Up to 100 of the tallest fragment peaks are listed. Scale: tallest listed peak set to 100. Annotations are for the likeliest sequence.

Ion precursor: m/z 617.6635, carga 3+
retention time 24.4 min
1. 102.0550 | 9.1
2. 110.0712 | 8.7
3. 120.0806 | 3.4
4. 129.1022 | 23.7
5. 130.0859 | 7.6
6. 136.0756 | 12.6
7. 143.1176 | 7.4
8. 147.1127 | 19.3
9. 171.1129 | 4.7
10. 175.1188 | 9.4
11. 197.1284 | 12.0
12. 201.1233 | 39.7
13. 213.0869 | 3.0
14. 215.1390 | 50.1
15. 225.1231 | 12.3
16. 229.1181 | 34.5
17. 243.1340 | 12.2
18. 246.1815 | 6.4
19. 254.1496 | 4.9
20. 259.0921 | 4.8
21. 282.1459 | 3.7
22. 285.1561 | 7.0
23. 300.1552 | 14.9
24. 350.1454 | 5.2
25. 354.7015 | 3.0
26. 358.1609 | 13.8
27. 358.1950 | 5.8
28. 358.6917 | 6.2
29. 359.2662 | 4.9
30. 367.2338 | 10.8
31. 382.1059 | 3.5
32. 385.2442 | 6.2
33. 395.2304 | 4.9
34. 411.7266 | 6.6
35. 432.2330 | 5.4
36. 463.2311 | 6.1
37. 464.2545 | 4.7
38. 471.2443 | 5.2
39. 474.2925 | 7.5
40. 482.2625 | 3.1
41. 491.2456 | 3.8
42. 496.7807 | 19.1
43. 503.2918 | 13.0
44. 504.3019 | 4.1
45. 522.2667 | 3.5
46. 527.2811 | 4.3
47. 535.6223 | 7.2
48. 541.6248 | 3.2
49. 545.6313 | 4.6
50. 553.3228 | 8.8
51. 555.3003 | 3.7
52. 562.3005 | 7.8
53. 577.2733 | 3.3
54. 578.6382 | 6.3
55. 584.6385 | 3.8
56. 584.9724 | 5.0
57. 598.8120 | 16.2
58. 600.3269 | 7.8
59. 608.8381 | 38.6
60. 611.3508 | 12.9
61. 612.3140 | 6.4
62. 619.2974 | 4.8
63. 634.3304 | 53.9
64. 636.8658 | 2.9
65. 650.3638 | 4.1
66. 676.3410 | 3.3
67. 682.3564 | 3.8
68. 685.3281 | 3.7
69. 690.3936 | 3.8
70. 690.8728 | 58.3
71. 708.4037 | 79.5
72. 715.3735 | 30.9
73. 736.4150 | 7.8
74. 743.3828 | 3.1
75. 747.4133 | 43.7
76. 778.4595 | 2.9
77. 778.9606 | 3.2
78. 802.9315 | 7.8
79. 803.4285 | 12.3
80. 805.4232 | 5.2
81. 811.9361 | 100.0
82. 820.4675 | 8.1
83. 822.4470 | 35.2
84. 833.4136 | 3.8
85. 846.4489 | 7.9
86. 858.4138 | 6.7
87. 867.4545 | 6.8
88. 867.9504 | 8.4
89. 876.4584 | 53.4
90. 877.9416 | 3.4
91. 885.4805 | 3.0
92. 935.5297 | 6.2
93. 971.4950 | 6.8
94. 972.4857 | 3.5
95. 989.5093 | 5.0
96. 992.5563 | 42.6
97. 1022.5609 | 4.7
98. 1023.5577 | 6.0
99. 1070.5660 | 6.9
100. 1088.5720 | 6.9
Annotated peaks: 102.0550 E immonium | 136.0756 Y immonium | 175.1188 y1 | 201.1233 a2 | 229.1181 b2 | 358.1609 b3 | 385.2442 int(LLAS) | 432.2330 y3 | 471.2443 b4 | 491.2456 y7^2 | 541.6248 y13^3 | 555.3003 y8^2 | 584.6385 y14^3 | 584.9724 y14^3 isotope | 598.8120 y9^2 | 634.3304 y10^2 | 682.3564 y11-NH3^2 | 690.8728 y11^2 | 747.4133 y12^2 | 802.9315 y13-H2O^2 | 803.4285 y13-NH3^2 | 811.9361 y13^2 | 867.4545 y14-H2O^2 | 867.9504 y14-NH3^2 | 876.4584 y14^2
Top candidate: VEELLASKYRTEAWR 99%
Mods: none
Chemical formula: C83H131N23O25
Theoretical neutral mass: 1849.9686 Da
Precursor error: +0.0 ppm
Intensity explained: 41%
Bond coverage: 10 of 14
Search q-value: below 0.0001
Source protein: Lipoate-protein ligase A-like protein (Amuc_1526, B2ULG0)
Protein positions: 220-234
Measured neutral mass: 1849.969 Da
Residues the ladder does not order: Y9-E12, A13-W14
Likely co-fragmented peptide: ELGLNPHDIVK, 2+, precursor 617.84. Ions: 147.1127 y1 | 243.1340 b2 | 246.1815 y2 | 300.1552 b3 | 359.2662 y3 | 474.2925 y4 | 527.2811 b5 | 611.3508 y5 | 708.4037 y6 | 822.4470 y7 | 935.5297 y8 | 989.5093 b9 | 992.5563 y9 | 1088.5720 b10

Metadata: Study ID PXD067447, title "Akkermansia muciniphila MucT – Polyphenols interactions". Species: Akkermansia muciniphila ATCC BAA-835. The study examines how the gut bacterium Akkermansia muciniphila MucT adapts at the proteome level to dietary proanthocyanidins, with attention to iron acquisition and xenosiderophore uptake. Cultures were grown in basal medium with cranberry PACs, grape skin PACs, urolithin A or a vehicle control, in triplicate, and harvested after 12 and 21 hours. Conditions of this sample: strain: MucT (ATCC BAA-835); material: cells; medium: basal medium; treatment: vehicle control; time: 21 h. Peptides were generated by digestion with trypsin. These are HCD spectra acquired on Orbitrap Exploris 480.